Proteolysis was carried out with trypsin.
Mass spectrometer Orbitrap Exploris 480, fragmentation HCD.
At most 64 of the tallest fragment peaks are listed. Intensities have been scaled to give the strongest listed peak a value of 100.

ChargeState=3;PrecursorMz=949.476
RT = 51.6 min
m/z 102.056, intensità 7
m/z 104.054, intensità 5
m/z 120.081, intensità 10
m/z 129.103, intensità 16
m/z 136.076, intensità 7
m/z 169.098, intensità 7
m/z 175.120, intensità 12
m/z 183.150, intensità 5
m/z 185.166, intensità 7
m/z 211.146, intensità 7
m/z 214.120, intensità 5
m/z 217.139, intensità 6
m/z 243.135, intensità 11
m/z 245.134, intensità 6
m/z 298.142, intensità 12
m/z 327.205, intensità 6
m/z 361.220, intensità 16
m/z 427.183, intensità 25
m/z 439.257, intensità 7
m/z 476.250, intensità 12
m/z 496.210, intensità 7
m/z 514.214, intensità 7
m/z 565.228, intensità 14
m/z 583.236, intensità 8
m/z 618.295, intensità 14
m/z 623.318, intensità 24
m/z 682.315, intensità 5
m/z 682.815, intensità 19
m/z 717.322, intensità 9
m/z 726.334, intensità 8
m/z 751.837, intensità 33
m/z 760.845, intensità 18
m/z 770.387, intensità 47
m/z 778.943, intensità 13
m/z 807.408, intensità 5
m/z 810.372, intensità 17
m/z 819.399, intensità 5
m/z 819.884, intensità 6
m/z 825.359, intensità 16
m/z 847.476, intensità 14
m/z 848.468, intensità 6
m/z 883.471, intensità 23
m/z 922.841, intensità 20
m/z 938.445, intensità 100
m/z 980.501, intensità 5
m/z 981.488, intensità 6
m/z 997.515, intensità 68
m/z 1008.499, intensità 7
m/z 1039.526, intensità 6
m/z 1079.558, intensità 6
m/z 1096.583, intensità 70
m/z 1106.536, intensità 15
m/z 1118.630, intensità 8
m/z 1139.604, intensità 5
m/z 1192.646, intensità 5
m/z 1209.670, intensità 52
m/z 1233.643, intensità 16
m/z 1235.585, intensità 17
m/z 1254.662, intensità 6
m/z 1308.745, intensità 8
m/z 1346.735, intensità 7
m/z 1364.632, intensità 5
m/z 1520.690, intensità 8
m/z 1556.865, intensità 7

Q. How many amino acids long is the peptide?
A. The peptide is 25 residues long.

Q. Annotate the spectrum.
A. 175.120 -> y1 | 361.220 -> y3 | 476.250 -> y4 | 623.318 -> y5 | 770.387 -> y6 | 883.471 -> y7 | 997.515 -> y8 | 1096.583 -> y9 | 1209.670 -> y10 | 1308.745 -> y11 | 245.134 -> b2 | 825.359 -> b7 | 938.445 -> b8 | 1106.536 -> b10 | 1235.585 -> b11 | 618.295 -> b11++ | 1364.632 -> b12 | 682.815 -> b12++ | 726.334 -> b13++ | 1079.558 -> y9-NH3 | 1192.646 -> y10-NH3 | 717.322 -> b13-H2O++ | 1520.690 -> b14-H2O | 760.845 -> b14-H2O++ | 810.372 -> b15-H2O++ | 217.139 -> a2 | 169.098 -> internal PA | 183.150 -> internal IP-CO | 211.146 -> internal IP | 214.120 -> internal VN | 243.135 -> internal EI | 298.142 -> internal PAE | 327.205 -> internal IVN | 427.183 -> internal PAEE | 514.214 -> internal PAEES | 102.056 -> Imm-E | 104.054 -> Imm-M | 120.081 -> Imm-F

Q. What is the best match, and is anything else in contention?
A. MLAENHEIPAEESSVIVNLFFDSVR (high, 99%)

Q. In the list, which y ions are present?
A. y1, y3, y4, y5, y6, y7, y8, y9, y10 and y11.